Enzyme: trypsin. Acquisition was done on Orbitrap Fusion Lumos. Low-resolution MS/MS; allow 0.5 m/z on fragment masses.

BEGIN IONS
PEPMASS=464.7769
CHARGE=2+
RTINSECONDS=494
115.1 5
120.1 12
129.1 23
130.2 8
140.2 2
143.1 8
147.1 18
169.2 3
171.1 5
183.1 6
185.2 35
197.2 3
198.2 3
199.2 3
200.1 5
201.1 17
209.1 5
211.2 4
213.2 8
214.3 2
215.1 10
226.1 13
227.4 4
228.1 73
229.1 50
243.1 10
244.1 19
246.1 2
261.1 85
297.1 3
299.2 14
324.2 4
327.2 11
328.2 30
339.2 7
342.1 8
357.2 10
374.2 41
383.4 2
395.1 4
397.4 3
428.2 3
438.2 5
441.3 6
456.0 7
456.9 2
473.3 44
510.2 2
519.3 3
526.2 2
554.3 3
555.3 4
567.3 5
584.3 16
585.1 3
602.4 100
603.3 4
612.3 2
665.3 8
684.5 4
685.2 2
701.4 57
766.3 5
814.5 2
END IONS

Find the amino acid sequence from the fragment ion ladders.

Taking the precursor at m/z 464.7769 with its charge of 2+, we get a neutral mass of 927.539 Da.

y ions: C-terminus first, starting mass water plus a proton (19.018):
y1 147.1: +128.1 = K/Q
y2 261.1: +114.0 = N
y3 374.2: +113.1 = L/I
y4 473.3: +99.1 = V
y5 602.4: +129.1 = E
y6 701.4: +99.0 = V
y7 814.5: +113.1 = L/I
From the last y ion up to MH+: 114.0 = tentatively N, or G + G

b ions in order from the N-terminus, measured from a proton (1.007):
b? 115.1: +114.1 = tentatively N, or G + G
b? 228.1: +113.0 = L/I
b? 327.2: +99.1 = V
b? 555.3: +228.1 = a gap consistent with D + L/I, or E + V, or M + P, or N + N
Whole peptide (MH+, less water) minus the last b ion: 355.2 = unidentified residues

The steps fix <gap 114.1>LVEVLN(K/Q), where a mass stands for residues that they leave open. Mass does not tell L from I, so L stands for either.

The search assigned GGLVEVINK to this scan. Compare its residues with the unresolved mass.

114.1 Da is GG, whose residues add up to 114.043.
The whole peptide comes to 927.539 Da, against 927.539 measured.

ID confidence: high
Peaks accounted for: y1 = 147.1, y2 = 261.1, y3 = 374.2, y4 = 473.3, y5 = 602.4, y6 = 701.4, y7 = 814.5, b2 = 115.1, b3 = 228.1, b4 = 327.2, b6 = 555.3, y1-H2O = 129.1, y2-H2O = 243.1, y2-NH3 = 244.1, y3-NH3 = 357.2, y5-H2O = 584.3, y6-NH3 = 684.5, b5-H2O = 438.2, a3 = 200.1, a4 = 299.2, y5 M+1 = 603.3